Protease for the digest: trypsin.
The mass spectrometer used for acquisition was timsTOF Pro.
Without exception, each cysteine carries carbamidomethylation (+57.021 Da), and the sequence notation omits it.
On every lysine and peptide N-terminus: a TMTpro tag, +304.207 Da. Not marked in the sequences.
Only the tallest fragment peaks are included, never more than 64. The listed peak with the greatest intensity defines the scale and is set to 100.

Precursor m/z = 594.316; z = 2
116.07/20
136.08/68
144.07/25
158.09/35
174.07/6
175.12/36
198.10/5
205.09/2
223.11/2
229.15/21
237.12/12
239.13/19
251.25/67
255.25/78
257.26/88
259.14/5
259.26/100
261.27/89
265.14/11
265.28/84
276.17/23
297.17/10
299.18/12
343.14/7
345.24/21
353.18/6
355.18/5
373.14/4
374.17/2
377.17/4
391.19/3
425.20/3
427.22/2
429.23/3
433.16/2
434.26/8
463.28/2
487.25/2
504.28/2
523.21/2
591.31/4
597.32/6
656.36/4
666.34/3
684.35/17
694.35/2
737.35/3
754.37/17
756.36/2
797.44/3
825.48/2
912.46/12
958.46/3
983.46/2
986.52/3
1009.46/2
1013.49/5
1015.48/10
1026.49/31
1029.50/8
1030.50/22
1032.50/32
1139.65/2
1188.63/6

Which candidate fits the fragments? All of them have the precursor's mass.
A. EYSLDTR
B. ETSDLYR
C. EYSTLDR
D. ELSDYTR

Which one? A, EYSLDTR. b and y ions matched in the spectrum: 11 for A, 4 for B, 7 for C and 5 for D.

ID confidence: 99%
Peak identities: 175.12 (y1) | 276.17 (y2) | 391.19 (y3) | 504.28 (y4) | 591.31 (y5) | 754.37 (y6) | 434.26 (b1) | 597.32 (b2) | 684.35 (b3) | 797.44 (b4) | 912.46 (b5) | 158.09 (y1-NH3) | 374.17 (y3-NH3) | 487.25 (y4-NH3) | 737.35 (y6-NH3) | 666.34 (b3-H2O) | 656.36 (a3) | 136.08 (immonium Y)